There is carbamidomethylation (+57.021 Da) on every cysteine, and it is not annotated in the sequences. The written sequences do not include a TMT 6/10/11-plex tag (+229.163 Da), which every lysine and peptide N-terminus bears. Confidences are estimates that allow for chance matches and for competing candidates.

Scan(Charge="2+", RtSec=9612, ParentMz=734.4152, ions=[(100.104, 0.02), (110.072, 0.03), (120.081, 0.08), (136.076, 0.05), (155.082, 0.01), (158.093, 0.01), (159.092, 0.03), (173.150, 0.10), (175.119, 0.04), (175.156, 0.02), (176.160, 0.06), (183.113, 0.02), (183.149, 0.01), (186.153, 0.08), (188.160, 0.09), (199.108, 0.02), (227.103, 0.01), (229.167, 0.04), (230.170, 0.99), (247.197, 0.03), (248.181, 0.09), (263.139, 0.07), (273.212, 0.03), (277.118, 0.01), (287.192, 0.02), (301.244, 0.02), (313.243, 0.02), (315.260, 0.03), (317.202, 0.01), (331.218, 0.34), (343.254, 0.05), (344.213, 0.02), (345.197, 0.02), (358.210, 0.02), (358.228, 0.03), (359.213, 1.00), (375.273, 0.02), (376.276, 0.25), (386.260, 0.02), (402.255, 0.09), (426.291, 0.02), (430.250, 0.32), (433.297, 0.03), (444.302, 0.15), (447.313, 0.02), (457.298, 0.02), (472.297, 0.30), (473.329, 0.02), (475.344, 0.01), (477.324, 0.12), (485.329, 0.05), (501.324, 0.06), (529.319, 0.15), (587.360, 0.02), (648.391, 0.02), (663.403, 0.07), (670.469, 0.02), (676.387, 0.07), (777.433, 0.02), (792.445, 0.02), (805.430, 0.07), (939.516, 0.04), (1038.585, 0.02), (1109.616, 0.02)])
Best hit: EAVFEWTK
How sure: 0.99
Mods: only the fixed ones
Chemical formula: C64[13C]8H108N12[15N]2O18
Theoretical neutral mass: 1466.8175 Da
Explained intensity: 68%
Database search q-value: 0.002
Observed mass: 1466.816 Da
Order not shown by the fragments: none
Interpreted peaks: 359.213: b1+; 230.170: tag ion; 331.218: a1+; 430.250: b2+; 376.276: y1+; 529.319: b3+; 477.324: y2+; 402.255: a2+; 120.081: F immonium; 663.403: y3+; 676.387: b4+; 805.430: b5+; 501.324: a3+; 939.516: y5+; 159.092: W immonium; 792.445: y4+; 1038.585: y6+; 648.391: a4+; 777.433: a5+; 1109.616: y7+; 277.118: internal FE

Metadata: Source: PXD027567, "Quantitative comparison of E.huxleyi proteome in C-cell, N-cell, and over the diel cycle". Source organism: Emiliania huxleyi. Cleavage enzyme: trypsin. Acquisition details: instrument Q Exactive HF, fragmentation HCD.